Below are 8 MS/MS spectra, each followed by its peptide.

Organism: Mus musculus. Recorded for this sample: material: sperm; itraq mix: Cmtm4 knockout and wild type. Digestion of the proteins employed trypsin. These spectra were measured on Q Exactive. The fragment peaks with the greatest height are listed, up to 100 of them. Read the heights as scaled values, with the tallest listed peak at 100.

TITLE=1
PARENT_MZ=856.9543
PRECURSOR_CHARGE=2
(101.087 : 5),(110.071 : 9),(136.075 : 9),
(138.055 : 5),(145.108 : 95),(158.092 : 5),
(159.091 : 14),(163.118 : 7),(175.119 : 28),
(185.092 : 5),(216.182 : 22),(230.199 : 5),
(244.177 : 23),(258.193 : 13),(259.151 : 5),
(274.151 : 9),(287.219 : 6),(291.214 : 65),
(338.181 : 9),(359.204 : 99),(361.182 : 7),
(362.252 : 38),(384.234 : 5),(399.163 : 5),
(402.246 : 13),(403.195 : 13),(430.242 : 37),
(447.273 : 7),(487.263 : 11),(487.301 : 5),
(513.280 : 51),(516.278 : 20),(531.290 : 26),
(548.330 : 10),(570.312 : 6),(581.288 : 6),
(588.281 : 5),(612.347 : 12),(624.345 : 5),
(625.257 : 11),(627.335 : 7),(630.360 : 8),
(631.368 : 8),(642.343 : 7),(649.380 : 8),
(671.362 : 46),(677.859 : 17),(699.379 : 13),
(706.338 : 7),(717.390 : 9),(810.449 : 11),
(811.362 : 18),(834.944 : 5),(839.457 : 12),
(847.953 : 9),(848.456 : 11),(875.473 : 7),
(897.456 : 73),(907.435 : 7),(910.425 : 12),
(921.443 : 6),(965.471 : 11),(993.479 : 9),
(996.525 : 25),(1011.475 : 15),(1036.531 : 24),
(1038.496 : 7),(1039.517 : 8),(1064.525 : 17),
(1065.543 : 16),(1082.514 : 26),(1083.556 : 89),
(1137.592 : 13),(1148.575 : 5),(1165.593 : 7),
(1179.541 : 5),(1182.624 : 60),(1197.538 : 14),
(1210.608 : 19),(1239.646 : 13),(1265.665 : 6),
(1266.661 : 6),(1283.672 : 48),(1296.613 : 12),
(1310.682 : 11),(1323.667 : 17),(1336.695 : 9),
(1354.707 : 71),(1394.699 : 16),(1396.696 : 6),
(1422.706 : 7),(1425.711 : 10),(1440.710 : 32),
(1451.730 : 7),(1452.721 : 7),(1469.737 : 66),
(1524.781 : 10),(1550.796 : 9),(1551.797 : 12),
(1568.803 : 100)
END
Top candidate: (+144.10)-VDATVSVPETWAK(+144.10) and a sodium ion in place of a proton (+21.982 Da), position not fixed by the fragments
Probability: 90%
Source protein: Tektin-3 (Tekt3, Q6X6Z7)
Organism: Mus musculus
Assignments: y1 = 291.214, y2 = 362.252, y3 = 548.330, y4 = 649.380, y6 = 897.456, y7 = 996.525, y8 = 1083.556, y9 = 1182.624, y10 = 1283.672, y10²⁺ = 642.343, y11 = 1354.707, y11²⁺ = 677.859, y12 = 1469.737, b1 = 244.177, b2 = 359.204, b3 = 430.242, b4 = 531.290, b5 = 630.360, b6 = 717.390, b10 = 1165.593, b12 = 1422.706, y4-H2O = 631.368, y8-H2O = 1065.543, y10-H2O = 1265.665, y11-H2O = 1336.695, y12-H2O = 1451.730, y12-NH3 = 1452.721, b4-H2O = 513.280, b5-H2O = 612.347, b6-H2O = 699.379, a1 = 216.182, a3 = 402.246, a10 = 1137.592, a12 = 1394.699, precursor-H2O²⁺ = 847.953, imm. W = 159.091, intact tag = 145.108, precursor-H2O²⁺ isotope = 848.456, y10-H2O isotope = 1266.661

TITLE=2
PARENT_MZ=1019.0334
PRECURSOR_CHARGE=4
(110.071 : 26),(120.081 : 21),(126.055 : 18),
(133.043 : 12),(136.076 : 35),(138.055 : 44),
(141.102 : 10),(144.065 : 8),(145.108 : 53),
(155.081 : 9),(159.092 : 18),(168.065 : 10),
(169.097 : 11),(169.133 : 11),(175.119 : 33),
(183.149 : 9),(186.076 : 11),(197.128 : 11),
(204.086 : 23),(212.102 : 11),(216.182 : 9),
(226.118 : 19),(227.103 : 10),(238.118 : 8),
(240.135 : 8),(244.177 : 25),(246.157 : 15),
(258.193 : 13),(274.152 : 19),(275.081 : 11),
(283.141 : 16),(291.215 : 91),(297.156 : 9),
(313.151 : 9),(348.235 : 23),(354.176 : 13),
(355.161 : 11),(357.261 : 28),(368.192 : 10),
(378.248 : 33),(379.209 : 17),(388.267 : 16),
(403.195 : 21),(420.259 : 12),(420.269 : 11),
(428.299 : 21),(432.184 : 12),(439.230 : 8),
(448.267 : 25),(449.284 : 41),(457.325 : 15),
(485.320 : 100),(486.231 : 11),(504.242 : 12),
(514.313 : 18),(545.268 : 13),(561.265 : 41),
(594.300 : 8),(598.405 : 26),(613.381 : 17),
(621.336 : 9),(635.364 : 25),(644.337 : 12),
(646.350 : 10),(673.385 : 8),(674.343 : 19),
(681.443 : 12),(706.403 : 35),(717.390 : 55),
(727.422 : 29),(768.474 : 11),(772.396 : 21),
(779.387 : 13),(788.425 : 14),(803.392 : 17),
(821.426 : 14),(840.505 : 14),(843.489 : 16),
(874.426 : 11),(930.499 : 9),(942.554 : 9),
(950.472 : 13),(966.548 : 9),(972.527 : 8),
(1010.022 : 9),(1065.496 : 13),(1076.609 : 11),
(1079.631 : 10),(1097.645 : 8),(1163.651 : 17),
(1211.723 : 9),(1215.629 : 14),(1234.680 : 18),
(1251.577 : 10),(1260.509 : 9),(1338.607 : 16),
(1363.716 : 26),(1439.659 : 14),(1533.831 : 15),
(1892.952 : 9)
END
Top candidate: (+144.10)-NFTVEK(+144.10)M(+15.99)SAEINEIIRVLQLTSWDEDAWASK(+144.10) via the M+1 peak
Probability: 85%
Modified residues: an iTRAQ 4-plex tag on the N-terminus, an iTRAQ 4-plex tag on K6, oxidation on M7 and an iTRAQ 4-plex tag on K31
Molecular formula: C173[13C]9H287N44[15N]3O56S
Bond coverage: 12 of 30
Source protein: Vinculin (Vcl, Q64727)
Organism: Mus musculus
Assignments: y1 = 291.215, y2 = 378.248, y3 = 449.284, y4 = 635.364, y5 = 706.403, y6 = 821.426, y7 = 950.472, y8 = 1065.496, y9 = 1251.577, y10 = 1338.607, y11 = 1439.659, y15 = 1892.952, imm. F = 120.081, imm. W = 159.092, intact tag = 145.108

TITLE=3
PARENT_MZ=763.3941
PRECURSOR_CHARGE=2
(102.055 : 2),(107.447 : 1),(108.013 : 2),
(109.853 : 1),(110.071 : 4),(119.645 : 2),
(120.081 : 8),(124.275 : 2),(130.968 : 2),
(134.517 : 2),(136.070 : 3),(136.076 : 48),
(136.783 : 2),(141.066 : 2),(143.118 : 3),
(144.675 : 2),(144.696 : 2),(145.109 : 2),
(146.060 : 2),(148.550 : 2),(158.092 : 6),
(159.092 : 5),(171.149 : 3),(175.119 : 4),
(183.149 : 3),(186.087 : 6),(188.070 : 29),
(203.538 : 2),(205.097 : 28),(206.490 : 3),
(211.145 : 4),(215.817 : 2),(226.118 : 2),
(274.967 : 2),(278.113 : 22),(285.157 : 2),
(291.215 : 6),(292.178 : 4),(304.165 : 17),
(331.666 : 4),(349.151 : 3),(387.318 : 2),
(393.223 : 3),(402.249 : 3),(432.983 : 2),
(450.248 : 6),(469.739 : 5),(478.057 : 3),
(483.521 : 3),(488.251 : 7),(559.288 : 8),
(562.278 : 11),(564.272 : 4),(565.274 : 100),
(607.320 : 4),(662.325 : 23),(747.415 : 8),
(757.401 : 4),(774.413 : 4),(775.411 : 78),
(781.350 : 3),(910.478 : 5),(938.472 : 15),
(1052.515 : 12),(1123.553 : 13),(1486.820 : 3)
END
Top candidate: (+144.10)-FTGDPLYNAVVW
Probability: 99%
Modified residues: an iTRAQ 4-plex tag on the N-terminus
Molecular formula: C71[13C]3H104N15[15N]O19
Bond coverage: 11 of 11
Source protein: Glycerol kinase 2 (Gk2, Q9WU65)
Organism: Mus musculus
Assignments: y1 = 205.097, y2 = 304.165, b1 = 292.178, b2 = 393.223, b3 = 450.248, b4 = 565.274, b5 = 662.325, b6 = 775.411, b7 = 938.472, b8 = 1052.515, b9 = 1123.553, b6-H2O = 757.401, a6 = 747.415, a7 = 910.478, int. NA-CO = 158.092, int. PL-CO = 183.149, int. NA = 186.087, int. PL = 211.145, int. YN = 278.113, int. NAV = 285.157, int. YNA = 349.151, int. PLYN = 488.251, int. PLYNA = 559.288, imm. F = 120.081, imm. Y = 136.076, imm. W = 159.092, intact tag = 145.109

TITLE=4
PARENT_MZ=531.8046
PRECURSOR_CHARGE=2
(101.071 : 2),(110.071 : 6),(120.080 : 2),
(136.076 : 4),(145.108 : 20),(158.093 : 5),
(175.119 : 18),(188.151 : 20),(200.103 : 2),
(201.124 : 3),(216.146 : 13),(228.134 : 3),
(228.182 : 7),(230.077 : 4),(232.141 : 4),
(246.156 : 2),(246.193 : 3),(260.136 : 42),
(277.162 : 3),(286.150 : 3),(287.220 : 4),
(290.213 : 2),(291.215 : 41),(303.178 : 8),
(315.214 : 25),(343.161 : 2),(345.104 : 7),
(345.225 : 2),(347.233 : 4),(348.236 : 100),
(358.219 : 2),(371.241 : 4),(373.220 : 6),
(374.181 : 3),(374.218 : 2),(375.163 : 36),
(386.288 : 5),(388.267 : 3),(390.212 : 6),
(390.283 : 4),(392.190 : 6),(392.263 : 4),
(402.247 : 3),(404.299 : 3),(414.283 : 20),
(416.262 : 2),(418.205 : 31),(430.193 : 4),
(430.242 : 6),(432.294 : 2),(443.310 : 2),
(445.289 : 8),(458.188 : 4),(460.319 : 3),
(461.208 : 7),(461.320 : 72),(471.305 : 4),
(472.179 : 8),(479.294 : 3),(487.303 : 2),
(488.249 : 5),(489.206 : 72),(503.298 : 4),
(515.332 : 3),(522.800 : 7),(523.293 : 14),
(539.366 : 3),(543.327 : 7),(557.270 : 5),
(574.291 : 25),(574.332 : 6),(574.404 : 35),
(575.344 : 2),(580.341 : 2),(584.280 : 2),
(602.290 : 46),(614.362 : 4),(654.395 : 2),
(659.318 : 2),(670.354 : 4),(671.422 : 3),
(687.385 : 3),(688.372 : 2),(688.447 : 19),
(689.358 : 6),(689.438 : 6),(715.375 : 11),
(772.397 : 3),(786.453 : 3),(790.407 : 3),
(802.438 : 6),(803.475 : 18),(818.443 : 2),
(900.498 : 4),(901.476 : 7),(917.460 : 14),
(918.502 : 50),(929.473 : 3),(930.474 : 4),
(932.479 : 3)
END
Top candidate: (+144.10)-DN(+0.98)NLLGK(+144.10)
Probability: 90%
Not ruled out: (+144.10)-DNN(+0.98)LLGK(+144.10) - 10%
Modified residues: an iTRAQ 4-plex tag on the N-terminus, deamidation on N2 and an iTRAQ 4-plex tag on K7
Molecular formula: C40[13C]6H79N11[15N]2O15
Bond coverage: 6 of 6
Assignments under the best match: y1 = 291.215, y2 = 348.236, y3 = 461.320, y4 = 574.404, y5 = 688.447, y6 = 803.475, b1 = 260.136, b2 = 375.163, b3 = 489.206, b4 = 602.290, b5 = 715.375, b6 = 772.397, y3-H2O = 443.310, y5-NH3 = 671.422, y6-NH3 = 786.453, b3-NH3 = 472.179, b4-H2O = 584.280, a1 = 232.141, a3 = 461.208, a4 = 574.291, precursor-H2O²⁺ = 522.800, precursor-NH3²⁺ = 523.293, int. NL = 228.134, int. N(+0.98)N = 230.077, int. N(+0.98)NL = 343.161, intact tag = 145.108

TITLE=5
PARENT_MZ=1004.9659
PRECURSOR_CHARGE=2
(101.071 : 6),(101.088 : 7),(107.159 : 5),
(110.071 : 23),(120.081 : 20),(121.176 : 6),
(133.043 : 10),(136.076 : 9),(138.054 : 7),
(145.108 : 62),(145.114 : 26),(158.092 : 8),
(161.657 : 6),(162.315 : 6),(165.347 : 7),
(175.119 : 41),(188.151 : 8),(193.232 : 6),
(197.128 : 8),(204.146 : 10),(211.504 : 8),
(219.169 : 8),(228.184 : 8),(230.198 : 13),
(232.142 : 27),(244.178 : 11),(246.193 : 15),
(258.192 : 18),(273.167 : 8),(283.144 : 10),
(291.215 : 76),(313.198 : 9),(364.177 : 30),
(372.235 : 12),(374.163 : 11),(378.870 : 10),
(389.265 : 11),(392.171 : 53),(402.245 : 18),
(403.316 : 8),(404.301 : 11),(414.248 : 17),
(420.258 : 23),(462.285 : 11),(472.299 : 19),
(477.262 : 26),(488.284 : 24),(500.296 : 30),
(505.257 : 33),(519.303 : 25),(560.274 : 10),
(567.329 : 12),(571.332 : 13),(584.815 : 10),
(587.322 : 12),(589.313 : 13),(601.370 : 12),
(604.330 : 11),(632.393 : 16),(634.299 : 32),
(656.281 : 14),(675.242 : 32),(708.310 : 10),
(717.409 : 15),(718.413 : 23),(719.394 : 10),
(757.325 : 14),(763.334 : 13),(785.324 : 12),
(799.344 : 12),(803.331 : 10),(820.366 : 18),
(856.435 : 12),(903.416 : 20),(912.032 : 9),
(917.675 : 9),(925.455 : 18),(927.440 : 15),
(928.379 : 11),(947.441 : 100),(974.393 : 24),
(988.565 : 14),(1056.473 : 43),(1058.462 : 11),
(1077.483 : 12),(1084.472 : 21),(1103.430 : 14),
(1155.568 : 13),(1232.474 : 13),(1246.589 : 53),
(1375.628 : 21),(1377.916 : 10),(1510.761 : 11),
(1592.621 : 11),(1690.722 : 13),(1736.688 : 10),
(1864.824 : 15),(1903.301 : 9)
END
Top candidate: (+144.10)-SC(+57.02)LEEGLEPTC(+57.02)FEK(+144.10) with a sodium ion in place of a proton (+21.982 Da) (unlocalised)
Probability: 90%
Source protein: Flavin-containing monooxygenase (Gm4846, B2RWH8)
Organism: Mus musculus
Assignments: y1 = 291.215, y2 = 420.258, y3 = 567.329, y6 = 925.455, y9 = 1246.589, y10 = 1375.628, b1 = 232.142, b2 = 392.171, b3 = 505.257, b4 = 634.299, b5 = 763.334, b6 = 820.366, b8 = 1084.472, y2-H2O = 402.245, y7-H2O = 1058.462, b2-H2O = 374.163, a1 = 204.146, a2 = 364.177, a3 = 477.262, a8 = 1056.473, imm. F = 120.081, imm. C(cam) = 133.043, intact tag = 145.108

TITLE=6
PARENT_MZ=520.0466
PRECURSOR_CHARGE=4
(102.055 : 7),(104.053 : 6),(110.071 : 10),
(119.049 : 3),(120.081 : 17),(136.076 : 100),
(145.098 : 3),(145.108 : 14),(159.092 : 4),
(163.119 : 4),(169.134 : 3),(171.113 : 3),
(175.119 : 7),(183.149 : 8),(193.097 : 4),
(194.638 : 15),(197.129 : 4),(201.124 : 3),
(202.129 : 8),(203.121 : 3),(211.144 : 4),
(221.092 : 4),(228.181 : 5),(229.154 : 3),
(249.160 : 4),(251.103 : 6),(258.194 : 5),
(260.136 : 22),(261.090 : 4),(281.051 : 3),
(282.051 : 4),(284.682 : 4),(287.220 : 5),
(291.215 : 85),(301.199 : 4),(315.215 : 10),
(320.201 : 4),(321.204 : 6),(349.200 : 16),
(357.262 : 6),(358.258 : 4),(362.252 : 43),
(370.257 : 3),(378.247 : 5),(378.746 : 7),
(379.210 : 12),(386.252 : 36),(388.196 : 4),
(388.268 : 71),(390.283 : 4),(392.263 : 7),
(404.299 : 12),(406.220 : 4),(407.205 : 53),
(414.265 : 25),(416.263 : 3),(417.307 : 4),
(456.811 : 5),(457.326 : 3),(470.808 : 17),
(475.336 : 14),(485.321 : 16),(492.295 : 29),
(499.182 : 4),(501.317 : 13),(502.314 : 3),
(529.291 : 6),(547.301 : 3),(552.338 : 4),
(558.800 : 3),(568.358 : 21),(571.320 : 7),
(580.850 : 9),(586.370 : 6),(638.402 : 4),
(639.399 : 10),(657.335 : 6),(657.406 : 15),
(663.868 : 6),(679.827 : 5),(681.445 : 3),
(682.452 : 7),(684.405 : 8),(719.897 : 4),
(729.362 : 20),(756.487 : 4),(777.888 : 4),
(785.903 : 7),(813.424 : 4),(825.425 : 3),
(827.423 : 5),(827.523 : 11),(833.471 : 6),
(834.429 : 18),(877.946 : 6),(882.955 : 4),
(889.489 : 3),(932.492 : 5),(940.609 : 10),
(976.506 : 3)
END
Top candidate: (+144.10)-K(+144.10)PLEALYGYDYLAK(+144.10) via the M+1 peak
Probability: 99%
Modified residues: an iTRAQ 4-plex tag on the N-terminus, an iTRAQ 4-plex tag on K1 and an iTRAQ 4-plex tag on K14
Molecular formula: C91[13C]9H154N19[15N]3O25
Bond coverage: 10 of 13
Source protein: Serine hydrolase BPHL (Bphl, Q8R164)
Organism: Mus musculus
Assignments: y1 = 291.215, y2 = 362.252, y3 = 475.336, y4 = 638.402, b1 = 417.307, b4 = 756.487, b4²⁺ = 378.746, b5 = 827.523, b5²⁺ = 414.265, b6 = 940.609, b6²⁺ = 470.808, b7²⁺ = 552.338, b8²⁺ = 580.850, b10²⁺ = 719.897, y3-H2O = 457.326, int. YGYD = 499.182, imm. E = 102.055, imm. Y = 136.076, intact tag = 145.108

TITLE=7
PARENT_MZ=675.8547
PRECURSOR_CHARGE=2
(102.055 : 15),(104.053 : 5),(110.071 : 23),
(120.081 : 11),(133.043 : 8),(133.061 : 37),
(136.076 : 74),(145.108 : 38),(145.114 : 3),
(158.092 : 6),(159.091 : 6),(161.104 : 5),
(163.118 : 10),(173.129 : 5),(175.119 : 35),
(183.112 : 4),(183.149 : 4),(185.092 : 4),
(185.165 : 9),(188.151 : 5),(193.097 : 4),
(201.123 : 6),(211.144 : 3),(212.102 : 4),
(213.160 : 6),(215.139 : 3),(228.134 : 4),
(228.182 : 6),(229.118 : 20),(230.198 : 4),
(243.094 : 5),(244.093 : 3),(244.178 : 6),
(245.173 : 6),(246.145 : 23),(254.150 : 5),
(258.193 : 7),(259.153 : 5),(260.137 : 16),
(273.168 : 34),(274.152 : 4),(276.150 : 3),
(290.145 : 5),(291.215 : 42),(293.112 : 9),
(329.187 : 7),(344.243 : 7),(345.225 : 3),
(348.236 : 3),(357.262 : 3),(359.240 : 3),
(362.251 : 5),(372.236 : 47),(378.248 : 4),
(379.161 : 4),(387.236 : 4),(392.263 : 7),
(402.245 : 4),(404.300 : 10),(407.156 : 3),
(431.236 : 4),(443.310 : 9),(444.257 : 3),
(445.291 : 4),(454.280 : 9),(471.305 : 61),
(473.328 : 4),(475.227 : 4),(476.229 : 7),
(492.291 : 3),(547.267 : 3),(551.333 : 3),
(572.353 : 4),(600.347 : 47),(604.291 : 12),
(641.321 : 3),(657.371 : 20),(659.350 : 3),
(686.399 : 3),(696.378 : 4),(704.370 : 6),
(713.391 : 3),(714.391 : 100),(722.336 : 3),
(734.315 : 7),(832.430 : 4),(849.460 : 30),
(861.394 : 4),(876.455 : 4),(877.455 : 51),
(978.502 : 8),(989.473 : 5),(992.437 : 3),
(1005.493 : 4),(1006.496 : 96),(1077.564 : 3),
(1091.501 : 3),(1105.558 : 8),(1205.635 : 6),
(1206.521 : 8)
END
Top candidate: (+144.10)-QVVEGGYEVLN
Probability: 99%
Modified residues: an iTRAQ 4-plex tag on the N-terminus
Molecular formula: C57[13C]3H95N14[15N]O20
Bond coverage: 10 of 10
Source protein: L-lactate dehydrogenase C chain (Ldhc, P00342)
Organism: Mus musculus
Assignments: y1 = 133.061, y2 = 246.145, b1 = 273.168, b2 = 372.236, b3 = 471.305, b4 = 600.347, b5 = 657.371, b6 = 714.391, b7 = 877.455, b8 = 1006.496, b9 = 1105.558, y2-H2O = 228.134, y2-NH3 = 229.118, b3-NH3 = 454.280, b6-H2O = 696.378, b8-NH3 = 989.473, a1 = 245.173, a2 = 344.243, a3 = 443.310, a4 = 572.353, a6 = 686.399, a7 = 849.460, a8 = 978.502, a9 = 1077.564, int. VL-CO = 185.165, int. VL = 213.160, int. EGG = 244.093, int. YE = 293.112, int. EGGY = 407.156, imm. E = 102.055, imm. Y = 136.076, intact tag = 145.108

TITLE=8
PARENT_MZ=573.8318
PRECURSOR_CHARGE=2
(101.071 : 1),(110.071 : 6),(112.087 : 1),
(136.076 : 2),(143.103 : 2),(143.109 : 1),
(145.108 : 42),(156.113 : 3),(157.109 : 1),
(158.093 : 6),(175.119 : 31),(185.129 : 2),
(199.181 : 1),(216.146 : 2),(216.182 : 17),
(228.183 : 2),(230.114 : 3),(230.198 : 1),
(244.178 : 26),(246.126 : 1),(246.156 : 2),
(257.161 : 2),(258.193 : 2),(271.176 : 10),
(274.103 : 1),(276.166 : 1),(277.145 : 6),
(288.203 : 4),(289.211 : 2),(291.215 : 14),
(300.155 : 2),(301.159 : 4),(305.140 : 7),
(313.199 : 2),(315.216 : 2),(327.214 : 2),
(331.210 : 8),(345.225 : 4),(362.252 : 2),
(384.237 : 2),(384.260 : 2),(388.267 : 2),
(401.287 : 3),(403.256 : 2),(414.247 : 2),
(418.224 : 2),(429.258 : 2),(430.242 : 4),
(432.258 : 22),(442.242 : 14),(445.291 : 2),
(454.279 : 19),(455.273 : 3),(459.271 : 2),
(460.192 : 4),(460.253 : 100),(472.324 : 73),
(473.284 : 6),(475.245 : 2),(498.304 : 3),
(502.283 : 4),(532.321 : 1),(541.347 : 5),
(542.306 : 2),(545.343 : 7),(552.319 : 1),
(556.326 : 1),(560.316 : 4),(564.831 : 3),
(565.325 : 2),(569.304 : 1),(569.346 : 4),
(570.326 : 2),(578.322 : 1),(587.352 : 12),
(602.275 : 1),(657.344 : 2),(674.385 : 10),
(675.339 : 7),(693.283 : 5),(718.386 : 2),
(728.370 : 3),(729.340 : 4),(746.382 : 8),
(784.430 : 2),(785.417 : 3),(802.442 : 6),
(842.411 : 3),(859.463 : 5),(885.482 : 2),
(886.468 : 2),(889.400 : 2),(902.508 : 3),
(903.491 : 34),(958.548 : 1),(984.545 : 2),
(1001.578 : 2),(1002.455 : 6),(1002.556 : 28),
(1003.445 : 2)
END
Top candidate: (+144.10)-VTQSN(+0.98)AILR
Probability: 99%
Modified residues: an iTRAQ 4-plex tag on the N-terminus and deamidation on N5
Molecular formula: C46[13C]3H87N14[15N]O16
Bond coverage: 8 of 8
Assignments: y1 = 175.119, y2 = 288.203, y3 = 401.287, y4 = 472.324, y5 = 587.352, y6 = 674.385, y7 = 802.442, y8 = 903.491, b1 = 244.178, b2 = 345.225, b3 = 473.284, b4 = 560.316, b5 = 675.339, b6 = 746.382, b7 = 859.463, y1-H2O = 157.109, y1-NH3 = 158.093, y2-NH3 = 271.176, y3-NH3 = 384.260, y5-NH3 = 570.326, y7-H2O = 784.430, y7-NH3 = 785.417, y8-H2O = 885.482, y8-NH3 = 886.468, b2-H2O = 327.214, b3-H2O = 455.273, b4-H2O = 542.306, b6-H2O = 728.370, a1 = 216.182, a3 = 445.291, a4 = 532.321, a6 = 718.386, precursor-H2O²⁺ = 564.831, precursor-NH3²⁺ = 565.325, int. AI = 185.129, int. TQ = 230.114, int. SN(+0.98)A = 274.103, int. N(+0.98)AI = 300.155, imm. Q = 101.071, imm. R-NH3 = 112.087, intact tag = 145.108